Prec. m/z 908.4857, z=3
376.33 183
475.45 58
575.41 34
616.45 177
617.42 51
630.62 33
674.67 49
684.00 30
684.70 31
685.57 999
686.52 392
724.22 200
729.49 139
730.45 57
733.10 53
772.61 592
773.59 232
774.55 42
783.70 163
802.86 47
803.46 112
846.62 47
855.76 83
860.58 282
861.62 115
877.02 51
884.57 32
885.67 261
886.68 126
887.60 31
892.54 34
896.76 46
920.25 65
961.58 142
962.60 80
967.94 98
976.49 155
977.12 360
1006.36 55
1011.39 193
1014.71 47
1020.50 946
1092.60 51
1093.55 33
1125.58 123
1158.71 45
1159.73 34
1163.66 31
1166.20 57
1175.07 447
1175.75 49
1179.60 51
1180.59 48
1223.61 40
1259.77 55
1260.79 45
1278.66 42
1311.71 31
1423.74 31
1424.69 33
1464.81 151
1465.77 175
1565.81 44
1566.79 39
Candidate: [TMT6plex]-TDAVLMTSDDSVTGSELSPLVK[TMT6plex]
Conf.: 99%
Theoretical neutral mass: 2722.4352 Da; Bonds covered: 14 of 21; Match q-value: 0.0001; Protein match: Histone-lysine N-methyltransferase SETD2 (SETD2, Q9BYW2)
Ions assigned:
- y1, 376.33
- y2, 475.45
- b4, 616.45
- b4 iso1, 617.42
- y10^2+, 630.62
- y4, 685.57
- y4 iso1, 686.52
- b5, 729.49
- b5 iso1, 730.45
- b12^2+, 733.10
- y5, 772.61
- y5 iso1, 773.59
- b13^2+, 783.70
- b15-H2O^2+, 846.62
- b15^2+, 855.76
- b6, 860.58
- b6 iso1, 861.62
- y6, 885.67
- y6 iso1, 886.68
- b16^2+, 920.25
- b7, 961.58
- b7 iso1, 962.60
- b17^2+, 976.49
- y7, 1014.71
- y9, 1158.71
- y9 iso1, 1159.73
- b9, 1163.66
- b21^2+, 1175.07
- y10, 1259.77
- y10 iso1, 1260.79
- b10, 1278.66
- b12, 1464.81
- b13, 1565.81
- b13 iso1, 1566.79

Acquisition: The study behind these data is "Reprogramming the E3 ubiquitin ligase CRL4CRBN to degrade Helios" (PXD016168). Species sampled: Homo sapiens. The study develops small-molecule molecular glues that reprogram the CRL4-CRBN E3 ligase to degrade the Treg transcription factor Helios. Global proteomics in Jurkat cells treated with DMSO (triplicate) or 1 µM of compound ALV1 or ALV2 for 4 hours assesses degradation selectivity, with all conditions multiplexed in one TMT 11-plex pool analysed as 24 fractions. Sample details: run type: fraction series; strain: Jurkat; material: cells; health: T-cell acute lymphoblastic leukemia cell line; time: 4 hours; tmt channels: vehicle (DMSO) x3, ALV1 1 µM, ALV2 1 µM; fraction: 14. Cleavage enzyme: trypsin. Spectra were acquired by CID fragmentation; the instrument was Orbitrap Fusion Lumos. The fragment scans are low resolution (about ±0.5 m/z).